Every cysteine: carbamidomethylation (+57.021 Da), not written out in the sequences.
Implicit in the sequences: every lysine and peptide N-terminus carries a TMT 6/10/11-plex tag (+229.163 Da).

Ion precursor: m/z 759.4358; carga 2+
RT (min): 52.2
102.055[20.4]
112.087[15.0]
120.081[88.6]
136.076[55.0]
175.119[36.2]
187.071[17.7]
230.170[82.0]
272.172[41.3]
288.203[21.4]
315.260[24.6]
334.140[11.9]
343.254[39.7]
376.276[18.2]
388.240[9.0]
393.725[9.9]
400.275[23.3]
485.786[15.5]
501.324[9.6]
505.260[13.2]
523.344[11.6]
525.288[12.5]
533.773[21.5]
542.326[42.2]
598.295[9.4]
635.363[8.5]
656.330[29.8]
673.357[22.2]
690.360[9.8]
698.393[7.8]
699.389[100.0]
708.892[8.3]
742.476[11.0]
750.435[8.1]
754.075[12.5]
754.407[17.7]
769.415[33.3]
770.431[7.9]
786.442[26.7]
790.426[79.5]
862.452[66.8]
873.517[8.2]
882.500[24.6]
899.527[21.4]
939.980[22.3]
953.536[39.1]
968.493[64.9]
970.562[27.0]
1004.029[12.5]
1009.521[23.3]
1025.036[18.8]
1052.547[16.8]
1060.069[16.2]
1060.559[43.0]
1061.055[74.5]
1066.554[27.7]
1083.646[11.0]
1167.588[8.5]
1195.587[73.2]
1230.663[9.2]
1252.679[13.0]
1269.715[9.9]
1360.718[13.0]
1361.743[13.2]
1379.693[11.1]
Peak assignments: y1 at 175.119, y2 at 288.203, b2 at 388.240, b3 at 501.324, b9 at 1230.663, prec-H2O++ at 750.435, immonium E at 102.055, immonium R-NH3 at 112.087, cleaved tag at 230.170
Leading candidate: SALLQMVEELR (0.90)
Error: +5.6 ppm
Intensity explained: 12%
Backbone bonds with an ion: 4 of 10
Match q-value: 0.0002
Order not shown by the fragments: S1-A2, L4-E9
Apparently also in the isolation window: LGPSDYFGEIALLMNRPR, charge 3, m/z 760.08; its peaks: y2 at 272.172, b2 at 400.275, y5 at 673.357, b5 at 699.389, y6 at 786.442, b6 at 862.452, y7 at 899.527, y8 at 970.562, b7 at 1009.521, y9 at 1083.646, b9 at 1195.587, y11 at 1269.715

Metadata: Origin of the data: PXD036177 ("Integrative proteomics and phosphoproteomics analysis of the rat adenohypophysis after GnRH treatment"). organism=Rattus norvegicus. Sample conditions: material: adenohypophysis; multiplexed conditions: negative control and GnRH (gonadorelin) treated. Digestion was done with trypsin. Spectra were acquired by HCD fragmentation; the instrument was Q Exactive HF.